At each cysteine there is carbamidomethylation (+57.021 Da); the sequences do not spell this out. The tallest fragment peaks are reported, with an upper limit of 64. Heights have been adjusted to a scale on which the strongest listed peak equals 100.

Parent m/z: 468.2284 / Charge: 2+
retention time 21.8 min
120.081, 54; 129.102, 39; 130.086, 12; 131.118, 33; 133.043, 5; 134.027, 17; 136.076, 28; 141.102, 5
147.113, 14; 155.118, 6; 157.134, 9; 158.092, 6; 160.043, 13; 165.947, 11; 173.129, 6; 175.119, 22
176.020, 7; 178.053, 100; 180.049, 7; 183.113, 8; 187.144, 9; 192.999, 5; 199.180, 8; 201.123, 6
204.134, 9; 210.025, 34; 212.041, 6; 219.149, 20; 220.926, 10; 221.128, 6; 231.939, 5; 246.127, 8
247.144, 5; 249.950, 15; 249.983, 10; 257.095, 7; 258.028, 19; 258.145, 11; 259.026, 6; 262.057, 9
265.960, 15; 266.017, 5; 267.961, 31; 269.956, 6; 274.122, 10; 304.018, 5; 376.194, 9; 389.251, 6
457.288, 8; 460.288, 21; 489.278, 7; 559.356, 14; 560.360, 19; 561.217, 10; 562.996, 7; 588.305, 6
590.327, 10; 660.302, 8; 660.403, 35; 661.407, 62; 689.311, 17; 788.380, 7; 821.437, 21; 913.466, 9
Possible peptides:
1. FVYLDEK with a sodium ion in place of a proton (+21.982 Da) (unlocalised) 65%
Observed mass: 934.442 Da
What each peak is:
- 120.08: F immonium
- 129.10: y1-H2O
- 130.09: y1-NH3
- 136.08: Y immonium
- 147.11: y1
- 219.15: a2
- 247.14: b2
- 258.15: y2-H2O
- 660.30: b5
- 689.31: y5
- 788.38: y6

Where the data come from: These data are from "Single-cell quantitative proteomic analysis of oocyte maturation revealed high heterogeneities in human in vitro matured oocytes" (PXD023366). Sample: Homo sapiens. Single-cell label-free proteomics compared human oocytes at the germinal vesicle (immature) stage with metaphase II oocytes matured in vitro or in vivo, to describe protein changes during maturation and heterogeneity of in vitro matured oocytes. Several oocytes were often taken from the same donor. Recorded for this sample: material: oocyte (single cell); time: germinal vesicle stage; treatment: none (immature). Proteolysis was carried out with trypsin. Setup: Q Exactive HF, HCD.